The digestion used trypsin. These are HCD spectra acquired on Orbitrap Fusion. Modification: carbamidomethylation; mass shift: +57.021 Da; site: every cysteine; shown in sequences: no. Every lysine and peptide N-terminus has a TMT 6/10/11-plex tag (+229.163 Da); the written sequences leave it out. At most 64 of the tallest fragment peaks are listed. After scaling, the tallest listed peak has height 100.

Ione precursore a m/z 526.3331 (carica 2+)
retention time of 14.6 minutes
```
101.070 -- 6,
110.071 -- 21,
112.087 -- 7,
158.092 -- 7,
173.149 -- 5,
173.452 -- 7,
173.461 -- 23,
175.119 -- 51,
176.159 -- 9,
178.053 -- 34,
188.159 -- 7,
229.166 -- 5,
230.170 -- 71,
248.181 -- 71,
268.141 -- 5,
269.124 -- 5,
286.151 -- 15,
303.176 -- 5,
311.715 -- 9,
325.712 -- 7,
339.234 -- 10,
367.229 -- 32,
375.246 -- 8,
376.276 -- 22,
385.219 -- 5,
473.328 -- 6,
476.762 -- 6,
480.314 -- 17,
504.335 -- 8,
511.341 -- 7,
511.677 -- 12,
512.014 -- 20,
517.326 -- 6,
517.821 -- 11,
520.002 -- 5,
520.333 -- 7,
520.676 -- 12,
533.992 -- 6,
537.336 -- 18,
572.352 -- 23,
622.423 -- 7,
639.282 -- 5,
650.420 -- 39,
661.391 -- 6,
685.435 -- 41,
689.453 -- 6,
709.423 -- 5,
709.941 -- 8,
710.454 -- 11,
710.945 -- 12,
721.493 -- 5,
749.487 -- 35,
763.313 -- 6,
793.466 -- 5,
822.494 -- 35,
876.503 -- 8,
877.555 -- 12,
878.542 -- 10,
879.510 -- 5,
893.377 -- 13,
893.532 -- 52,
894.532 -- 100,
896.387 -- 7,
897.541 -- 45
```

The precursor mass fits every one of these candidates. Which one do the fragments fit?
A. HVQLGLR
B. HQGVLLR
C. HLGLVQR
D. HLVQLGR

C

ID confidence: 99%
Identified fragments: 175.119: y1 | 303.176: y2 | 572.352: y5 | 685.435: y6 | 367.229: b1 | 480.314: b2 | 537.336: b3 | 650.420: b4 | 325.712: b4++ | 749.487: b5 | 375.246: b5++ | 877.555: b6 | 158.092: y1-NH3 | 286.151: y2-NH3 | 385.219: y3-NH3 | 339.234: a1 | 622.423: a4 | 721.493: a5 | 517.326: precursor-H2O++ | 517.821: precursor-NH3++ | 101.070: immonium Q | 110.071: immonium H | 112.087: immonium R-NH3 | 230.170: tag ion